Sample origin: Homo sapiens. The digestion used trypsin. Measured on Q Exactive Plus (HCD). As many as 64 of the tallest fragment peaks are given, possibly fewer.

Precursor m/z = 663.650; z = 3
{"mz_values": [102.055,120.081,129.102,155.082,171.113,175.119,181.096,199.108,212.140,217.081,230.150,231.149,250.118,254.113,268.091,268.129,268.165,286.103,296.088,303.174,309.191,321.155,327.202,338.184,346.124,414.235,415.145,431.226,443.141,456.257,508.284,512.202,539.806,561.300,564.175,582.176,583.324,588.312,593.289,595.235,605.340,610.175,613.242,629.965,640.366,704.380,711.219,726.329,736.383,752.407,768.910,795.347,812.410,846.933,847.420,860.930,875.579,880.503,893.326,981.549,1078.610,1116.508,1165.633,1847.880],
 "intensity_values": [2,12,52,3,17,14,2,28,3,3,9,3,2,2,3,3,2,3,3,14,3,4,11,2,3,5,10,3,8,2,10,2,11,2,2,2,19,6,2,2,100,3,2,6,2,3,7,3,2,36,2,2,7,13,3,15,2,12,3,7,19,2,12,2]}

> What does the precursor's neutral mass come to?
1987.928 Da, i.e. (m/z − 1.00728) × 3.

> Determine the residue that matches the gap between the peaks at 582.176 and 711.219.
They sit 129.043 apart, and that matches glutamate (E) (residue mass 129.043).

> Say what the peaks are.
175.119: y1 +R; 338.184: y2 +Y; 508.284: y4 +GL; 605.340: y5 +P; 303.174: y5++; 752.407: y6 +F; 880.503: y7 +K; 981.549: y8 +T; 1078.610: y9 +P; 539.806: y9++; 1165.633: y10 +S; 583.324: y10++; 704.380: y12++ +EI; 768.910: y13++ +E; 812.410: y14++ +S; 629.965: y16+++ +PS(ph); 199.108: b2 +TP; 582.176: b5 +S(ph)SE; 711.219: b6 +E; 321.155: y2-NH3; 588.312: y5-NH3; 846.933: y15-H3PO4++; 181.096: b2-H2O; 268.129: b3-H3PO4; 564.175: b5-H2O; 613.242: b6-H3PO4; 726.329: b7-H3PO4; 893.326: b8-H2O; 171.113: a2; 155.082: internal-PG; 212.140: internal-TK-H2O; 217.081: internal-SE; 230.150: internal-TK; 268.165: internal-PGL; 309.191: internal-PTK-H2O; 327.202: internal-PTK; 346.124: internal-SEE; 414.235: internal-SPTK; 431.226: internal-PGLY; 610.175: internal-PS(ph)SEE; 102.055: imm E; 120.081: imm F

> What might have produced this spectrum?
TPS(ph)SEEISPTKFPGLYR
Estimated probability: 90%
Alternatives: TPSS(ph)EEISPTKFPGLYR (confidence 5%)
These differ only in where the modification sits.